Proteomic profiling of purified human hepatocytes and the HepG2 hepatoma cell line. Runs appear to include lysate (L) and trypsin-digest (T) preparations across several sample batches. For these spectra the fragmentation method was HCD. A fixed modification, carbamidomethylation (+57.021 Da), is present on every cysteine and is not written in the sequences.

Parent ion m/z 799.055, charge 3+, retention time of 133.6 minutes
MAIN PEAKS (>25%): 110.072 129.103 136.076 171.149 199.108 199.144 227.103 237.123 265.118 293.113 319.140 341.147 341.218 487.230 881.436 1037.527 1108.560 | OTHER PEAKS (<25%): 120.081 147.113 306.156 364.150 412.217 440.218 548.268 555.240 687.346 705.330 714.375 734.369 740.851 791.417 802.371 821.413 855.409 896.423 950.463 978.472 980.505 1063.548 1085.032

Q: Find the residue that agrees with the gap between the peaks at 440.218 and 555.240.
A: It works out to 115.022, which fits aspartate (D) (residue mass 115.027).

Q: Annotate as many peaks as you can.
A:
319.140 y2
487.230 y4
687.346 y6
802.371 y7
978.472 y17²⁺
1085.032 y19²⁺
227.103 b2
341.147 b3
440.218 b4
555.240 b5
705.330 b12²⁺
740.851 b13²⁺
855.409 y15-H2O²⁺
896.423 b16-H2O²⁺
199.108 a2
412.217 a4
306.156 internal PAH
110.072 Imm-H
136.076 Imm-Y

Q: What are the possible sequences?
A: PENVDITREPEEALDTVPAHY (99%)

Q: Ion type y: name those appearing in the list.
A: y2, y4, y6, y7, y17 and y19.

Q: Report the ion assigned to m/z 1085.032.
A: m/z 1085.032 corresponds to y19²⁺, i.e. the last 19 residues (NVDITREPEEALDTVPAHY), charge 2+.

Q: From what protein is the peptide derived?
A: 6-phosphofructo-2-kinase/fructose-2,6-bisphosphatase 1 (PFKFB1, P16118), residues 451 to 471.